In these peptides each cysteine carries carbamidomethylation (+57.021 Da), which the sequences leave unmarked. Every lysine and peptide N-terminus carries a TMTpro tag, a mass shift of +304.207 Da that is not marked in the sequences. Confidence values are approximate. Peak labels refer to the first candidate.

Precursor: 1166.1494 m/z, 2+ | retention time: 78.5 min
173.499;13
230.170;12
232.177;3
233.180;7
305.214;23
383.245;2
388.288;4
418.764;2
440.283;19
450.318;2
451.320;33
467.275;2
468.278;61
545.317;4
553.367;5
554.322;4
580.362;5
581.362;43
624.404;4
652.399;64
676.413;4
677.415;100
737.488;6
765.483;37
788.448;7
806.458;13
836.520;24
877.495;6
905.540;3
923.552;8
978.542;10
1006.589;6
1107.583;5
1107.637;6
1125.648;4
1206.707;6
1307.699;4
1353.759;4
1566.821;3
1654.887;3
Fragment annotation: 451.320 y1+ | 580.362 y2+ | 677.415 y3+ | 806.458 y4+ | 877.495 y5+ | 978.542 y6+ | 1107.583 y7+ | 1307.699 y9+ | 1566.821 y12+ | 468.278 b1+ | 581.362 b2+ | 652.399 b3+ | 765.483 b4+ | 836.520 b5+ | 923.552 b6+ | 1125.648 b8+ | 1353.759 b10+ | 1654.887 b13+ | 788.448 y4-H2O+ | 905.540 b6-H2O+ | 1006.589 b7-H2O+ | 1107.637 b8-H2O+ | 1206.707 b9-H2O+ | 440.283 a1+ | 553.367 a2+ | 624.404 a3+ | 737.488 a4+ | 305.214 cleaved tag
Likeliest peptide: YIAIASTTVETAEPEK [confident]
Modifications: only the fixed ones; Share of listed intensity explained: 90%; Cleavages seen: 15 of 15; Stretches of unproven order: none

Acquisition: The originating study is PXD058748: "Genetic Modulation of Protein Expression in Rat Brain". The sample analysed here came from Rattus norvegicus. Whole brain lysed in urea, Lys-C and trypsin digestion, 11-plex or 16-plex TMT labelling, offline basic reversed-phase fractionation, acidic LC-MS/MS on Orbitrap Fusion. Experimental condition: material: whole brain. Enzymatic digestion was performed using trypsin. Acquisition: HCD on Orbitrap Fusion.